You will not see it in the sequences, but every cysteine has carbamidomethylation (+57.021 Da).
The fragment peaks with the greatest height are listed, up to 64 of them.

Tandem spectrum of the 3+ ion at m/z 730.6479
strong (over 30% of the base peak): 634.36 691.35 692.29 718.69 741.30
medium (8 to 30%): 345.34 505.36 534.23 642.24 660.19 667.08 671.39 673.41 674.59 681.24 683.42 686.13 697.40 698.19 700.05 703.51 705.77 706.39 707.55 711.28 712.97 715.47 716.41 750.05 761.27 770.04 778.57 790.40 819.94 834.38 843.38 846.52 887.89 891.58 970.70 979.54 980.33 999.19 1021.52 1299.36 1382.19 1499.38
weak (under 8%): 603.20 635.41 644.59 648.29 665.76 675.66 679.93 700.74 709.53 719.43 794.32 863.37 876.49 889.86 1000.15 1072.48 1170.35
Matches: {"SSETENIES[Phospho]LETVGECLGR": "90%"}
PTMs: phosphorylation on S9
Chemical formula: C84H141N24O40PS
Calculated mass: 2188.9195 Da
Precursor mass error: +1.1 ppm
Backbone bonds with an ion: 10 of 18
Protein match: Nestin (Nes, Q6P5H2)
Protein's organism: Mus musculus
Assignments: 691.35 = y6, 741.30 = b13-H2O(2+), 634.36 = y5, 505.36 = y4, 698.19 = precursor-H3PO4(3+), 843.38 = b15(2+), 1299.36 = b11, 819.94 = y14-H2O(2+), 790.40 = y7, 715.47 = y12(2+), 761.27 = b7, 706.39 = y12-H2O(2+), 534.23 = b5, 770.04 = b14-H2O(2+), 834.38 = b15-H2O(2+), 345.34 = y3, 673.41 = y6-H2O, 891.58 = y8, 1072.48 = b10-H3PO4, 794.32 = b15-H3PO4(2+), 635.41 = y5 13C, 700.74 = b12(2+), 1170.35 = b10, 648.29 = b6

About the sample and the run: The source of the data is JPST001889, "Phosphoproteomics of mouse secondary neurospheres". Sample species: Mus musculus. Recorded for this sample: material: secondary neurospheres (neural stem cells). Digestion was done with trypsin. MS/MS acquired on LTQ Orbitrap. Low-resolution MS/MS; allow 0.5 m/z on fragment masses.